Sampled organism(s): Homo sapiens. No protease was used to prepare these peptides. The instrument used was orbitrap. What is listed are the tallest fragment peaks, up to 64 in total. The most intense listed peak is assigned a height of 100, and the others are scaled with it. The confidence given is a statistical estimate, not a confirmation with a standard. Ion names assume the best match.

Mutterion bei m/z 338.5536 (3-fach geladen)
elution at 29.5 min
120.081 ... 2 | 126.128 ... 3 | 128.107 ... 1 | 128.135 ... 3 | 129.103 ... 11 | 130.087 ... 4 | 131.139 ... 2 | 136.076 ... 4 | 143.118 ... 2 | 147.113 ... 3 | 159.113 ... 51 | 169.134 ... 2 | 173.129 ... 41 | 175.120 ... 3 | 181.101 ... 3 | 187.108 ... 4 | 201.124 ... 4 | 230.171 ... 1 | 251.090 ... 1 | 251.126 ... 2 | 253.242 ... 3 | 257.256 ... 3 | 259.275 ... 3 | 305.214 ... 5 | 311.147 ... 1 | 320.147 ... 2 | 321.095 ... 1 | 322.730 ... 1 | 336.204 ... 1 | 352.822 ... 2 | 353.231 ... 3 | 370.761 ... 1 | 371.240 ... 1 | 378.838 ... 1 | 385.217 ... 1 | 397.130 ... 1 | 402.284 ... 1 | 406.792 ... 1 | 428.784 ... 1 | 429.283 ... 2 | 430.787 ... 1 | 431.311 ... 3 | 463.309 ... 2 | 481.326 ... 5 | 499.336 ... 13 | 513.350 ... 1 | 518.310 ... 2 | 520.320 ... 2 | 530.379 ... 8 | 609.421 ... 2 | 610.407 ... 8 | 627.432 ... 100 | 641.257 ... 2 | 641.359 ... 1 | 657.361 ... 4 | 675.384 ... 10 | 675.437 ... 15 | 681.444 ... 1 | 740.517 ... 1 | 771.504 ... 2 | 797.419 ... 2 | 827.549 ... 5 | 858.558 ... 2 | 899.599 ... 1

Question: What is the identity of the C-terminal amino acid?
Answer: Lysine, i.e. K.

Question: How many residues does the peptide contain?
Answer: Length: 9 residues.

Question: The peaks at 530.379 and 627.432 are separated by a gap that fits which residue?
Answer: Difference 97.053, in line with proline (P) (residue mass 97.053).

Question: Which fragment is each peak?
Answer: y1-H2O = 129.103, y1-NH3 = 130.087, y1 = 147.113, a2 = 159.113, SL-CO internal = 173.129, b2 = 187.108, SL internal = 201.124, PVR internal = 353.231, y6++ = 370.761, y3 = 431.311, PVRK internal = 481.326, y4-NH3 = 513.350, y4 = 530.379, y5-NH3 = 610.407, y5 = 627.432, y6 = 740.517, y7 = 827.549

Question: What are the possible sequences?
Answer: SVSLPVRKK
Match confidence: 0.99

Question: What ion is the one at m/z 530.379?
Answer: What appears at m/z 530.379 is y4, namely the last 4 residues (VRKK), charge 1+.